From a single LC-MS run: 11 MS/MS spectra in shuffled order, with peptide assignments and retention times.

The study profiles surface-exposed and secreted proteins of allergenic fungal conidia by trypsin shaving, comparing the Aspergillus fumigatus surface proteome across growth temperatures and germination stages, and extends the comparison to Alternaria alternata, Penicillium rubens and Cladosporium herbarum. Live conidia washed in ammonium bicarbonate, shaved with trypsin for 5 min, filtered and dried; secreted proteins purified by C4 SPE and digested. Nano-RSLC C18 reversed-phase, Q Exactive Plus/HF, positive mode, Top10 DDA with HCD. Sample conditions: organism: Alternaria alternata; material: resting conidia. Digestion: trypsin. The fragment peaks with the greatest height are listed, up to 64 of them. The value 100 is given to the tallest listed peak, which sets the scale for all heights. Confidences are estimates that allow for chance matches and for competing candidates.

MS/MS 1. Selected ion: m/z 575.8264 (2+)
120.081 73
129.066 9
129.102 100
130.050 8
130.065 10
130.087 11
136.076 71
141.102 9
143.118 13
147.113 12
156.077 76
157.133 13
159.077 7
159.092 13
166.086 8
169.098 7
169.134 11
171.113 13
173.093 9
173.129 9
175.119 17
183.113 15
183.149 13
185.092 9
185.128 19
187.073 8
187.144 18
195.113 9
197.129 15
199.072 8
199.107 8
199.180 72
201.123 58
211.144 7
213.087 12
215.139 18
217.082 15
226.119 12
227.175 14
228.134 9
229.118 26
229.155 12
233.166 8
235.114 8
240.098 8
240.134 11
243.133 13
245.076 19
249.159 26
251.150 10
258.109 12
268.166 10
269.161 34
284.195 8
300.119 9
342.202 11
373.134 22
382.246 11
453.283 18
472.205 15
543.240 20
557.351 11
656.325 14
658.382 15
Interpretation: ILDEQVALLH, probability 0.99
Matched peaks:
y1 156.077
y2 269.161
y3 382.246
y4 453.283
b2 227.175
b3 342.202
y2-H2O 251.150
a2 199.180
tR = 38.4 min

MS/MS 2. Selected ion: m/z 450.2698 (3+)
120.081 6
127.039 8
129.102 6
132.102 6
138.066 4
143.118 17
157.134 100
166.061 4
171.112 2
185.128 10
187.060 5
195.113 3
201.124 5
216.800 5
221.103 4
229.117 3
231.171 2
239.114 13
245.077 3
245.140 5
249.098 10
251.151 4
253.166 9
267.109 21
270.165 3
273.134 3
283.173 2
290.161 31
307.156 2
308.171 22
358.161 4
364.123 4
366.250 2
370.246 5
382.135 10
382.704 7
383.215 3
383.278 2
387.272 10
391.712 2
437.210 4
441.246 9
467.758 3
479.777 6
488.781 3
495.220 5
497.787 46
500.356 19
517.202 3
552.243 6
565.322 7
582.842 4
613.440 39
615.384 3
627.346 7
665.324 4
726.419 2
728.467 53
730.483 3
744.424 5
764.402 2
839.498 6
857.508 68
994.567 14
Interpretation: AIGIHEDILRVL, probability 0.99
Matched peaks:
y1 132.102
y2 231.171
y3 387.272
y4 500.356
y5 613.440
y6 728.467
y7 857.508
y8 994.567
y8++ 497.787
y10++ 582.842
b2 185.128
y3-NH3 370.246
y7-H2O 839.498
y8-H2O++ 488.781
a2 157.134
IG-CO internal 143.118
IG internal 171.112
DI-CO internal 201.124
DI internal 229.117
HE-CO internal 239.114
ED internal 245.077
HE-H2O internal 249.098
IH internal 251.151
HE internal 267.109
GIH internal 308.171
EDI internal 358.161
HED-H2O internal 364.123
HED internal 382.135
ILR internal 383.278
IHED internal 495.220
tR = 41.0 min

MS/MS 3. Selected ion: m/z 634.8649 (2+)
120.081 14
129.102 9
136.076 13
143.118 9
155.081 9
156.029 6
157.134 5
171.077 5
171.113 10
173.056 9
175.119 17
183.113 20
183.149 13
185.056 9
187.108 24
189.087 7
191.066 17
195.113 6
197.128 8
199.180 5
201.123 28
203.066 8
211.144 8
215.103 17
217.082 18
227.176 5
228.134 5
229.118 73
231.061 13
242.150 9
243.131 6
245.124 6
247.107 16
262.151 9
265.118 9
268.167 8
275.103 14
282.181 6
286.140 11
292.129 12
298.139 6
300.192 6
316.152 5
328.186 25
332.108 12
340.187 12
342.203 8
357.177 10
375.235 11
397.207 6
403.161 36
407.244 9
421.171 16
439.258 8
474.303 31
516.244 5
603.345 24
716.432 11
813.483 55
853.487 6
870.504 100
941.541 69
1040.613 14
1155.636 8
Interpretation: LDVAGPLEVLSR, probability 0.99
Matched peaks:
y1 175.119
y2 262.151
y3 375.235
y4 474.303
y5 603.345
y6 716.432
y7 813.483
y7++ 407.244
y8 870.504
y9 941.541
y10 1040.613
y11 1155.636
b2 229.118
b3 328.186
y2-NH3 245.124
a2 201.123
a3 300.192
VA-CO internal 143.118
GP internal 155.081
VA internal 171.113
PL-CO internal 183.149
DV-CO internal 187.108
PL internal 211.144
DV internal 215.103
VAG internal 228.134
GPL internal 268.167
DVA internal 286.140
PLE internal 340.187
LEV internal 342.203
GPLE internal 397.207
PLEV internal 439.258
tR = 44.5 min

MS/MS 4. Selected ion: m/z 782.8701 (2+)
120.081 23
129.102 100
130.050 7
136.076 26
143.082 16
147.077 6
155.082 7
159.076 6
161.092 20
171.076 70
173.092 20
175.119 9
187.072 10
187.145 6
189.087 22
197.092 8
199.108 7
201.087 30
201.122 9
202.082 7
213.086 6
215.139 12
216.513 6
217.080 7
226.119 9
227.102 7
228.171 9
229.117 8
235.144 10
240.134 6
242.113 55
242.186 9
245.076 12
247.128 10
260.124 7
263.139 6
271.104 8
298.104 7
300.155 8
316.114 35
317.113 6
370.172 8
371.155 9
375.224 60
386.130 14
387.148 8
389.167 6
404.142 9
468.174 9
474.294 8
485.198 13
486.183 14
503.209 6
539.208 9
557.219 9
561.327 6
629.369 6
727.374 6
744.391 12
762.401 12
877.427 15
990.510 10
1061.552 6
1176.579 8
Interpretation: STAEDALDSNSVKLD, probability 0.99
Matched peaks:
y2 247.128
y3 375.224
y4 474.294
y5 561.327
y7 762.401
y8 877.427
y9 990.510
y10 1061.552
y11 1176.579
b2 189.087
b3 260.124
b4 389.167
y2-H2O 229.117
y7-H2O 744.391
b2-H2O 171.076
b3-H2O 242.113
b4-H2O 371.155
b5-H2O 486.183
b6-H2O 557.219
a2 161.092
TA-H2O internal 155.082
DA-CO internal 159.076
TA internal 173.092
DA internal 187.072
AE internal 201.087
SN internal 202.082
ED-CO internal 217.080
VK internal 228.171
KL internal 242.186
ED internal 245.076
AED-H2O internal 298.104
DAL internal 300.155
AED internal 316.114
AEDA internal 387.148
DSNS internal 404.142
tR = 32.5 min

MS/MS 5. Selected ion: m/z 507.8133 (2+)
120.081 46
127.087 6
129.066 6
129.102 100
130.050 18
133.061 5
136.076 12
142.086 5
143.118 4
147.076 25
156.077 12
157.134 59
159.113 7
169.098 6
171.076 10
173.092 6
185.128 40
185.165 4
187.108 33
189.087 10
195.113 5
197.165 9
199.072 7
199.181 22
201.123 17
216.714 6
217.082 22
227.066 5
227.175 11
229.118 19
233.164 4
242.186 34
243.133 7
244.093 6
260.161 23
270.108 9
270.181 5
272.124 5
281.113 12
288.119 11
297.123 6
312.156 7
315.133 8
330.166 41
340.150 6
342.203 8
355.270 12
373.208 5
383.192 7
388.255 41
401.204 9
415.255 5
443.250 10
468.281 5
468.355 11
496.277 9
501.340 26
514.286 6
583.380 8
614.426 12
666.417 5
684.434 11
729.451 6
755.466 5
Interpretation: LATDLLKLQ, probability 0.99
Matched peaks:
y1 147.076
y2 260.161
y3 388.255
y4 501.340
y5 614.426
y6 729.451
b2 185.128
b4 401.204
b5 514.286
b7 755.466
y1-H2O 129.066
y1-NH3 130.050
y2-NH3 243.133
b4-H2O 383.192
b5-H2O 496.277
a2 157.134
a4 373.208
ATD-H2O internal 270.108
ATD internal 288.119
TDL-H2O internal 312.156
TDL internal 330.166
DLL internal 342.203
LLK internal 355.270
TDLL internal 443.250
LLKL internal 468.355
tR = 38.9 min

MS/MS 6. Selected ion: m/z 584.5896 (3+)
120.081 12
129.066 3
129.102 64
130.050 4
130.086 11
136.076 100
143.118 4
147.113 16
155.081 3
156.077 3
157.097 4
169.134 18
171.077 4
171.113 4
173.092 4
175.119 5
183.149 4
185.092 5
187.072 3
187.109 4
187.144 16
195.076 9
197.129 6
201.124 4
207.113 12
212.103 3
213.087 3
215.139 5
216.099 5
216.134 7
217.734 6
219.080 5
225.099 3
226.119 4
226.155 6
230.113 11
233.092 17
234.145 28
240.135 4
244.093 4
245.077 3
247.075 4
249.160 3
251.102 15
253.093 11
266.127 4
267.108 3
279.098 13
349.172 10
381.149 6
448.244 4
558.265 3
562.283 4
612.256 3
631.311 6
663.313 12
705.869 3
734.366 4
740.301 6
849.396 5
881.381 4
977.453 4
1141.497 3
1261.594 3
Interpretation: YDMIDHQDATNVDSK, probability 0.99
Matched peaks:
y1 147.113
y2 234.145
y3 349.172
y4 448.244
y5 562.283
y7 734.366
y8 849.396
y9 977.453
b2 279.098
y1-H2O 129.102
y1-NH3 130.086
y2-H2O 216.134
a2 251.102
AT-H2O internal 155.081
AT internal 173.092
DA internal 187.072
TN internal 216.099
DM-CO internal 219.080
DH-CO internal 225.099
QD internal 244.093
DM internal 247.075
DH internal 253.093
HQ internal 266.127
DHQ internal 381.149
immonium Y 136.076
tR = 19.4 min

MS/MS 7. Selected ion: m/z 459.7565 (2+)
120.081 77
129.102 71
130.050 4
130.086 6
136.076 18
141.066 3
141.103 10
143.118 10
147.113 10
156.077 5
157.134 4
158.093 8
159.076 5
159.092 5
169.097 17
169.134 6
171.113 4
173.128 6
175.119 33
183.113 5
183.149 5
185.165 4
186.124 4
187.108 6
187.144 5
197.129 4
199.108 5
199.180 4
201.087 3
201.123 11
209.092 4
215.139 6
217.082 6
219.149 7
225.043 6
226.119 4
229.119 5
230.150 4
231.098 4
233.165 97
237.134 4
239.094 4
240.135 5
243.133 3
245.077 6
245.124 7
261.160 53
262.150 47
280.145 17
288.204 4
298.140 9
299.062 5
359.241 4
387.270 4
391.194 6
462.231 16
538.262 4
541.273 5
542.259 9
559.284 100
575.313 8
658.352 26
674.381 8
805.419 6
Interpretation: LFVPAESR, probability 0.99
Matched peaks:
y1 175.119
y2 262.150
y3 391.194
y4 462.231
y5 559.284
y5++ 280.145
y6 658.352
y7 805.419
b2 261.160
y1-NH3 158.093
y2-NH3 245.124
y5-H2O 541.273
y5-NH3 542.259
a2 233.165
PA-CO internal 141.103
PA internal 169.097
VP-CO internal 169.134
VP internal 197.129
AE internal 201.087
ES internal 217.082
PAE internal 298.140
immonium F 120.081
tR = 23.5 min

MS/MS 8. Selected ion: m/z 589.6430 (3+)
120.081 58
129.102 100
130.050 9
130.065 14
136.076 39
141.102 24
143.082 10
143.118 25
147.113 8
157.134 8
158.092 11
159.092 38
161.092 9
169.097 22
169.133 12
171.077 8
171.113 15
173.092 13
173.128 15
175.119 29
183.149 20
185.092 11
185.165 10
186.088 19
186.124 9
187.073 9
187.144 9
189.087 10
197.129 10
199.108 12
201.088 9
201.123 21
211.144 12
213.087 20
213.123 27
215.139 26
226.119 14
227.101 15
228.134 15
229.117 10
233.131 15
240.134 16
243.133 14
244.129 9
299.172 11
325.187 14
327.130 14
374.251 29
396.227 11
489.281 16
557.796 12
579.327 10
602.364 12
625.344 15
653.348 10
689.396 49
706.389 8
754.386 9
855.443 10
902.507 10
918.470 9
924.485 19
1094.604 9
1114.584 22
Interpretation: APLNAWPDNVSLDKAR, probability 0.99
Matched peaks:
y1 175.119
y3 374.251
y4 489.281
y5 602.364
y6 689.396
y8 902.507
y10 1114.584
y10++ 557.796
b2 169.097
b4 396.227
b6 653.348
y1-NH3 158.092
a2 141.102
a6 625.344
LNA internal 299.172
PLN internal 325.187
PDN internal 327.130
immonium W 159.092
tR = 33.9 min

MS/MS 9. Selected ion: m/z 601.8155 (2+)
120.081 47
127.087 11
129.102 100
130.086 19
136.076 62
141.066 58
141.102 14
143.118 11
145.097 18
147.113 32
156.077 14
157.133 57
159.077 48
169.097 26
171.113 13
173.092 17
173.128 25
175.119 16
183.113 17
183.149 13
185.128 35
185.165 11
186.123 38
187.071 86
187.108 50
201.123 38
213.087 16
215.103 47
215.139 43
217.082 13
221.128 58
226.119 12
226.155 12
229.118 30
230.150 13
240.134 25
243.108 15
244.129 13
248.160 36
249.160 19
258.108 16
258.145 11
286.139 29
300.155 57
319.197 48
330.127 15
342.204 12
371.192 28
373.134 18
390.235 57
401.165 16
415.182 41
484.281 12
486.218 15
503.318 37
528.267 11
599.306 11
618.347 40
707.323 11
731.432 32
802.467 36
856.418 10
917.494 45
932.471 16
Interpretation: ADVDALDIAATK, probability 0.99
Matched peaks:
y1 147.113
y2 248.160
y3 319.197
y4 390.235
y5 503.318
y6 618.347
y7 731.432
y8 802.467
y9 917.494
b2 187.071
b3 286.139
b4 401.165
y1-H2O 129.102
y1-NH3 130.086
y2-H2O 230.150
a2 159.077
a3 258.145
AAT-H2O internal 226.119
AAT internal 244.129
DAL internal 300.155
DVD internal 330.127
LDI internal 342.204
DIAA internal 371.192
DALD internal 415.182
tR = 33.2 min

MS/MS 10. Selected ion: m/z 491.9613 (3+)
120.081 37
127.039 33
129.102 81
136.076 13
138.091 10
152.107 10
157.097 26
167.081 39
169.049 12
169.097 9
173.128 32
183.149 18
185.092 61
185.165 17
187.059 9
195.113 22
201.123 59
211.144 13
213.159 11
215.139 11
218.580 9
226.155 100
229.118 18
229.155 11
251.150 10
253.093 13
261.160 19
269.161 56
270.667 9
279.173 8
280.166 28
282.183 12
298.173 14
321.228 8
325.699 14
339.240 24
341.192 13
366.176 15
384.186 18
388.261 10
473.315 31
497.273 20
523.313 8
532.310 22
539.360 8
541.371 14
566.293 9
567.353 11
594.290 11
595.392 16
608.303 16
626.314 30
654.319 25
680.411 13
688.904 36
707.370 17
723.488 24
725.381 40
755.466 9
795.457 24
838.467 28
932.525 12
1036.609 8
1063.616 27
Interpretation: IPSIPKIVELDHL, probability 0.99
Matched peaks:
y2 269.161
y3 384.186
y4 497.273
y5 626.314
y6 725.381
y7 838.467
y9 1063.616
y9++ 532.310
b2 211.144
b3 298.173
y2-H2O 251.150
y3-H2O 366.176
y5-H2O 608.303
y6-H2O 707.370
b3-H2O 280.166
a2 183.149
IPK internal 339.240
PKIVE internal 567.353
tR = 43.0 min

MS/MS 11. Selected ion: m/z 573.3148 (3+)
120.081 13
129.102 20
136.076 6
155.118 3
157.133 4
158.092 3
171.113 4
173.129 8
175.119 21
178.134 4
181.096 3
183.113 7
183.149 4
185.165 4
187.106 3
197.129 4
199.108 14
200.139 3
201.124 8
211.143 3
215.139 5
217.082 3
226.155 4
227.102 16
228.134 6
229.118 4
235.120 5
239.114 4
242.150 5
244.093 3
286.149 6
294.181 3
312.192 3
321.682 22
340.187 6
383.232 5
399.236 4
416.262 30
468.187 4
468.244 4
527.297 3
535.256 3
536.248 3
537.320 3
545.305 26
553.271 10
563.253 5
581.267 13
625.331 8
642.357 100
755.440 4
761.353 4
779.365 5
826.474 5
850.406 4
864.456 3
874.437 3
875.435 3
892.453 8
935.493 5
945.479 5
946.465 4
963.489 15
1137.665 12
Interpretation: LNDTHPTLAIPELQR, probability 0.99
Matched peaks:
y1 175.119
y3 416.262
y4 545.305
y5 642.357
y5++ 321.682
y6 755.440
y7 826.474
y10 1137.665
b2 228.134
b5 581.267
b7 779.365
b8 892.453
b9 963.489
y1-NH3 158.092
y2-NH3 286.149
y3-NH3 399.236
y4-H2O 527.297
y5-NH3 625.331
b5-H2O 563.253
b7-H2O 761.353
b8-H2O 874.437
b9-H2O 945.479
b9-NH3 946.465
a2 200.139
a5 553.271
a8 864.456
a9 935.493
PT-CO internal 171.113
PT-H2O internal 181.096
IP-CO internal 183.149
TL-H2O internal 197.129
PT internal 199.108
IP internal 211.143
TL internal 215.139
DT internal 217.082
PE internal 227.102
HP internal 235.120
TH internal 239.114
LQ internal 242.150
PTL-H2O internal 294.181
PTL internal 312.192
IPE internal 340.187
PTLA internal 383.232
NDTH internal 468.187
PELQ internal 468.244
b8-H2O iso1 875.435
tR = 35.0 min